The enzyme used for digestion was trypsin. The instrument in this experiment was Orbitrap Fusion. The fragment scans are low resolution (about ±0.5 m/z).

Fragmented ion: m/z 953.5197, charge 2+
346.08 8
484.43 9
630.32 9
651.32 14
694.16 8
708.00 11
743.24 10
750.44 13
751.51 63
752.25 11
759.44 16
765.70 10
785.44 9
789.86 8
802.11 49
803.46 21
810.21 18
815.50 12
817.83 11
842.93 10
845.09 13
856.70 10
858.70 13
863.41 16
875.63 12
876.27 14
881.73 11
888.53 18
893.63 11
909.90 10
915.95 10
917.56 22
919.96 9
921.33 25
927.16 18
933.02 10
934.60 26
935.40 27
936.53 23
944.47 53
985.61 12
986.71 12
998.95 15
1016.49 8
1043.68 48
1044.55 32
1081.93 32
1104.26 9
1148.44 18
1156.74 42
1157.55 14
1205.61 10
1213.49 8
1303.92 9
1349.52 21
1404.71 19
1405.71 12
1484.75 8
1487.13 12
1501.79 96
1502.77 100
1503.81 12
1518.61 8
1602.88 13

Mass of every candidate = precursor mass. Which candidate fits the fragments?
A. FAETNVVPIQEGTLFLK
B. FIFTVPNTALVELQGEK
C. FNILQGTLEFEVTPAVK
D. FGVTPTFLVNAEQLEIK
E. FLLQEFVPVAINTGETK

Candidate D: FGVTPTFLVNAEQLEIK. Compare the matched b and y ions: 2 for A, 4 for B, 2 for C, 13 for D and 1 for E.

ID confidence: 99%
Identified fragments: y5 = 630.32; b7 = 750.44; y13(2+) = 751.51; y6 = 759.44; y14(2+) = 802.11; b8 = 863.41; y9 = 1043.68; y9 13C = 1044.55; y10 = 1156.74; y10 13C = 1157.55; y12 or b13 = 1404.71; y13-NH3 = 1484.75; y13 = 1501.79; y13 13C = 1502.77; y14 = 1602.88